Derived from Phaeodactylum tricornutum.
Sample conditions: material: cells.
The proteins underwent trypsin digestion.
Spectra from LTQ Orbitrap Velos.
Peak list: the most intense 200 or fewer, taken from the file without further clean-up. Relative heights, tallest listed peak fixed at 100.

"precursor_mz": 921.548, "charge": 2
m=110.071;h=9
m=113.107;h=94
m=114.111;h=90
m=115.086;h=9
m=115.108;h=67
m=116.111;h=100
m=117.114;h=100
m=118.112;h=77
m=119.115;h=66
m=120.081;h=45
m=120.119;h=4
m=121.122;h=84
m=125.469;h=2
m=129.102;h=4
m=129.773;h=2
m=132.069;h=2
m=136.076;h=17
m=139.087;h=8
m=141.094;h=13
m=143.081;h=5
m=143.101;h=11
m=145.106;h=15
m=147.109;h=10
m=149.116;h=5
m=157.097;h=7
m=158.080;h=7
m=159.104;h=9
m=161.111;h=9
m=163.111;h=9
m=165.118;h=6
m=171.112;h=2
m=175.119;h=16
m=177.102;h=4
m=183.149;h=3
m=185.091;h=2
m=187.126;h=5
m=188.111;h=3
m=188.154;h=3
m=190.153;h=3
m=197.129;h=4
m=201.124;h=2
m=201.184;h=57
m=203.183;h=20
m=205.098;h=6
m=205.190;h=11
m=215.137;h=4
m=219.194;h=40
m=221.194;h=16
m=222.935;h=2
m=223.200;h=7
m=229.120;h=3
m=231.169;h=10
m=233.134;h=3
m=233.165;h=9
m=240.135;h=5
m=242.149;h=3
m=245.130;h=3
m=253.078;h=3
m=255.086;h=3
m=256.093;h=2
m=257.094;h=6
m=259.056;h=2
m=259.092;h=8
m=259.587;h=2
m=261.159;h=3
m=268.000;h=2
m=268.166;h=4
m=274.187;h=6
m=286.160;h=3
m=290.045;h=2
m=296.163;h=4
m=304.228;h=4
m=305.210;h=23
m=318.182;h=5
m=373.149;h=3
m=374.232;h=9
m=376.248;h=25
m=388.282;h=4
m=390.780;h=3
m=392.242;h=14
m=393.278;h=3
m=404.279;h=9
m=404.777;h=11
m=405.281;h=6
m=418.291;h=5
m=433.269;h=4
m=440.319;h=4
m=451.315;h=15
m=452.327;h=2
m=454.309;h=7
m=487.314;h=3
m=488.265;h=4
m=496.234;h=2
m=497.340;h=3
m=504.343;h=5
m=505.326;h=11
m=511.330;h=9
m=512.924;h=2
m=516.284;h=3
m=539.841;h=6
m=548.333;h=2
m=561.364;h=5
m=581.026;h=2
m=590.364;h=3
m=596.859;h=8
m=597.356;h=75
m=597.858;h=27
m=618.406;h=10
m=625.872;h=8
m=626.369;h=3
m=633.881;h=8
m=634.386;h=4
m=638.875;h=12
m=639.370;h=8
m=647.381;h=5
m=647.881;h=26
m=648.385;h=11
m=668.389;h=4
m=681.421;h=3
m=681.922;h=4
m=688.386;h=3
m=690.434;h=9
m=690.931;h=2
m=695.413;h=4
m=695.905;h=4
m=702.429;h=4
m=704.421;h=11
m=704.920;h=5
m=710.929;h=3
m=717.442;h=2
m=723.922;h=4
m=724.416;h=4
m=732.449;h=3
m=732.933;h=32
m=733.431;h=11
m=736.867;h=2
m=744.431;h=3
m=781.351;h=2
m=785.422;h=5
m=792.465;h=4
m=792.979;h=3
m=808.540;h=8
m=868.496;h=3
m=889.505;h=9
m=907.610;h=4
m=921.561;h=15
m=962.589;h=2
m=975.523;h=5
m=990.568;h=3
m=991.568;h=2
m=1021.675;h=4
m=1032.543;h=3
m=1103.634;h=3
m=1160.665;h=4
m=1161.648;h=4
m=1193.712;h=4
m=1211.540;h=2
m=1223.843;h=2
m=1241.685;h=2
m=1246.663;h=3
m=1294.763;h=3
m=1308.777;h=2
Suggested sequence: [iTRAQ8plex]-AK[iTRAQ8plex]VNGDTLGFLV 99%
Calculated mass: 1841.0872 Da | Matched intensity: 54% | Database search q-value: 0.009 | Taxon: Phaeodactylum tricornutum | Neutral mass: 1841.081 Da | Residues the ladder does not order: N4-D6, L11-V12
Fragment ions: reporter ion 113.107; reporter ion 114.111; reporter ion 115.108; reporter ion 116.111; reporter ion 117.114; reporter ion 118.112; reporter ion 119.115; reporter ion 120.119; reporter ion 121.122; y2 231.169; tag ion 305.210; internal LGF 318.182; b1 376.248; b6++ 597.356; b6++ 13C 597.858; b7-H2O++ 638.875; b7++ 647.881; b7++ 13C 648.385; b8-H2O++ 695.413; b8-NH3++ 695.905; b8++ 704.421; b8++ 13C 704.920; b9-H2O++ 723.922; b9++ 732.933; b9++ 13C 733.431; b2 808.540; b3 907.610; b6 1193.712; b7 1294.763